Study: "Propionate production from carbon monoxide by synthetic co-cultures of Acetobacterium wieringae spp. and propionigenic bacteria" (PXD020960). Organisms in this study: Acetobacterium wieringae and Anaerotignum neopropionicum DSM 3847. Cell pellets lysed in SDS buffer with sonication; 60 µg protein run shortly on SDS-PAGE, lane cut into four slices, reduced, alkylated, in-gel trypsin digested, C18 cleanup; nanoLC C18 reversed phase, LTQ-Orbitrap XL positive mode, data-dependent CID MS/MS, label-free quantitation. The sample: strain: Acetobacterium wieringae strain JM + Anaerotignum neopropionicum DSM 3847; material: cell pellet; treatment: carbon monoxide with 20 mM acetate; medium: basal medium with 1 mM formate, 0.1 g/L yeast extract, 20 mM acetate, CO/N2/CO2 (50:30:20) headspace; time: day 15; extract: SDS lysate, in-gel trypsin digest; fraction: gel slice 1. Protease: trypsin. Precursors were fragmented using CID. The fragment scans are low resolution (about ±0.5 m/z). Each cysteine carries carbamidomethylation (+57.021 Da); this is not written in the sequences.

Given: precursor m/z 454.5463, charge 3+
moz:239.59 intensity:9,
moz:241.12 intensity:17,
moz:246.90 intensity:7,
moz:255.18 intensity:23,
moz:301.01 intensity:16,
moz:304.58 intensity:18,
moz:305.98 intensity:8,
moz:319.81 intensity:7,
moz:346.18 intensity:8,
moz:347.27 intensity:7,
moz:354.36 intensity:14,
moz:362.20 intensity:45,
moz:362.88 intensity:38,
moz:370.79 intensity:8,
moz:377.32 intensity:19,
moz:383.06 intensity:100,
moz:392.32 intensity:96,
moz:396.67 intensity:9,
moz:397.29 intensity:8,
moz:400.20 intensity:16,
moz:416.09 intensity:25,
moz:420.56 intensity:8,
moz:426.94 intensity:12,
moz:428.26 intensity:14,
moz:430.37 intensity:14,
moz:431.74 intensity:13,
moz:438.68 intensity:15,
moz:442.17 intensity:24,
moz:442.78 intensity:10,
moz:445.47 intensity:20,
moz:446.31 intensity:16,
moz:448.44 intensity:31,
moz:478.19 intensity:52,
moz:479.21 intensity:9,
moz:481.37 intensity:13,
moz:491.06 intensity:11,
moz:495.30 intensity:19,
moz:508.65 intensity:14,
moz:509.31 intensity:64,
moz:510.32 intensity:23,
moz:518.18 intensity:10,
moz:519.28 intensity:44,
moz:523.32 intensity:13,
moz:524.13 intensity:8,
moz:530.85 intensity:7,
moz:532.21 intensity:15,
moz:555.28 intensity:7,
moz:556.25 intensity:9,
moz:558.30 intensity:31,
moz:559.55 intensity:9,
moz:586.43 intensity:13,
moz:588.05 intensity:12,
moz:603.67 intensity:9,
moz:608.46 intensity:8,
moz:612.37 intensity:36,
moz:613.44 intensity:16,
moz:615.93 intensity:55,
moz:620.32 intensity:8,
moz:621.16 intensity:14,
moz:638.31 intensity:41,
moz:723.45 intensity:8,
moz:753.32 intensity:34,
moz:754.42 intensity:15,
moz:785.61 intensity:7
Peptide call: MDGKAPANMEAAR
Conf.: 0.90
Also possible: n/a
PTMs: none
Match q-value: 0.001
Protein: Endo-1,4-beta-xylanase A (xynA1_1, A0A136WID8)
Protein positions: 1400-1412
Species: Anaerotignum neopropionicum
Precursor neutral mass: 1360.617 Da
Residues whose order the peaks leave open: G3-A5, P6-A7, M9-E10, A11-R13
Assigned peaks: y12^2+ = 615.93; y11^2+ = 558.30; y8^2+ = 430.37; y4-18 = 428.26; b10^2+ = 523.32; y6^2+ = 346.18; b2 = 246.90; b8 = 785.61